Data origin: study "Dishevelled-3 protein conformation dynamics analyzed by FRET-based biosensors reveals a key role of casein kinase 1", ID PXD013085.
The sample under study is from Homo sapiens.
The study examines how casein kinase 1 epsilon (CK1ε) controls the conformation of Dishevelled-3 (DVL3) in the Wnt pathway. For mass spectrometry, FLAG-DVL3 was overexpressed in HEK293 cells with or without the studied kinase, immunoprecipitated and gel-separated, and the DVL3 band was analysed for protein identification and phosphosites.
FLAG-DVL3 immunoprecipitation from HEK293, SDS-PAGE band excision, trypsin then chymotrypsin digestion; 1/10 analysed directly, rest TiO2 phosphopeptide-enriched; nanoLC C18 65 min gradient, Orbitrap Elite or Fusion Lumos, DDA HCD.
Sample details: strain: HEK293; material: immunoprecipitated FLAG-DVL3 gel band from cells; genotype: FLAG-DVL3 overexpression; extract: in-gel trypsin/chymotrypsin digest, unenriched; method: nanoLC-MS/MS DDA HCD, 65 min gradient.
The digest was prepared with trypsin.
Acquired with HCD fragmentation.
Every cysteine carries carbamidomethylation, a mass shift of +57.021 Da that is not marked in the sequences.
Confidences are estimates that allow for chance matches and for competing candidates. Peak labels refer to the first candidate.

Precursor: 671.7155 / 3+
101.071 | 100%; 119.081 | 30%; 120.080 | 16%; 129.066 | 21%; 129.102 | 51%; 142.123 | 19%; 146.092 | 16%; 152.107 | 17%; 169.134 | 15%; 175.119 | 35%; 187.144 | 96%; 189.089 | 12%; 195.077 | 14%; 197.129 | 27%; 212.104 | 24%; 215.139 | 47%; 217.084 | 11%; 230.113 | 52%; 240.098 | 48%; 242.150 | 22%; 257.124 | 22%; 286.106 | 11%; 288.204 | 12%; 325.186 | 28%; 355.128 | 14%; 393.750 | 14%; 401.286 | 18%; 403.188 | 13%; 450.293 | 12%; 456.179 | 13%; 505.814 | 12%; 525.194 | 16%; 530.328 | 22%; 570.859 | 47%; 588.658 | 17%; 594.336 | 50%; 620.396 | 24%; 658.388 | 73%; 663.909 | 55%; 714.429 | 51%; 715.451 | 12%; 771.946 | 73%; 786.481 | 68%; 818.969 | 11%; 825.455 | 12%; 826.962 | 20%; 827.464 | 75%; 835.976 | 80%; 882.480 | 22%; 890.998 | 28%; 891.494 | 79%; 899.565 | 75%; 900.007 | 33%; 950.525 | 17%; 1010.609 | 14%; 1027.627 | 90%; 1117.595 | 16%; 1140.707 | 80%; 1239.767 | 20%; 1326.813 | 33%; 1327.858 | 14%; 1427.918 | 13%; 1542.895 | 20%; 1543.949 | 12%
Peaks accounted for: 175.119: y1 +R, 288.204: y2 +L, 401.286: y3 +L, 530.328: y4 +E, 658.388: y5 +Q, 786.481: y6 +K, 393.750: y6++, 899.565: y7 +L, 450.293: y7++, 1027.627: y8 +Q, 1140.707: y9 +L, 570.859: y9++, 1239.767: y10 +V, 620.396: y10++, 1326.813: y11 +S, 663.909: y11++, 714.429: y12++ +T, 1542.895: y13 +D, 771.946: y13++, 835.976: y14++ +Q, 900.007: y15++ +Q, 950.525: y16++ +T, 215.139: b2 +LT, 1010.609: y8-NH3, 826.962: y14-H2O++, 827.464: y14-NH3++, 890.998: y15-H2O++, 891.494: y15-NH3++, 197.129: b2-H2O, 325.186: b3-H2O, 187.144: a2, 189.089: int(TS), 212.104: int(TQ-H2O), 217.084: int(DT), 230.113: int(TQ), 242.150: int(LQ), 257.124: int(QQ), 101.071: imm Q
Assignment: LTQQDTSVLQLKQELLR
ID confidence: 0.99
Modifications: none
Matched intensity: 76%
Protein: Dixin (DIXDC1, Q155Q3)
Protein positions: 378-394
Species: Homo sapiens